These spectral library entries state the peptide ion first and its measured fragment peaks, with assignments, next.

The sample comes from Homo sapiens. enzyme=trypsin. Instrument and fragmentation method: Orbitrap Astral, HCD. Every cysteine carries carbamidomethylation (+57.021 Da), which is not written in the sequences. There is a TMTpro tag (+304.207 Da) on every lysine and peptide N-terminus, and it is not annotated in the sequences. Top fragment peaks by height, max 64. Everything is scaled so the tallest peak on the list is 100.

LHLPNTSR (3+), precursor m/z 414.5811
884.008[3]
820.655[8]
733.922[11]
716.363[3]
712.784[18]
687.378[4] "y6"
686.867[8]
685.926[28]
668.604[7]
660.898[2]
651.310[3]
645.354[3]
625.338[3]
609.003[5]
599.681[7]
588.551[7]
574.294[100] "y5"
568.359[2]
556.283[8] "y5-H2O"
555.355[51] "b2"
543.831[5]
537.319[2]
527.364[16] "a2"
488.206[3]
477.241[12] "y4"
475.318[2]
454.208[3]
446.963[4]
445.205[2]
444.180[4]
442.203[3]
418.298[94] "b1"
418.190[4]
417.298[4]
408.486[9]
398.176[5]
390.302[12] "a1"
366.226[4]
363.198[5] "y3"
350.198[4]
345.188[3] "y3-H2O"
343.699[3]
333.203[3]
328.160[2]
317.230[2]
305.217[8]
290.715[3]
287.649[31] "y5^2"
280.718[4]
279.137[4] "y5-NH3^2"
278.181[43] "b2^2"
277.225[2]
272.138[2]
270.130[4]
264.185[8]
262.151[4] "y2"
256.186[10]
233.180[7]
212.103[10] "int. PN"
195.655[2]
175.118[8] "y1"
158.091[3] "y1-NH3"
120.068[2]
110.071[55] "immonium H"
Confidence in the match: almost certain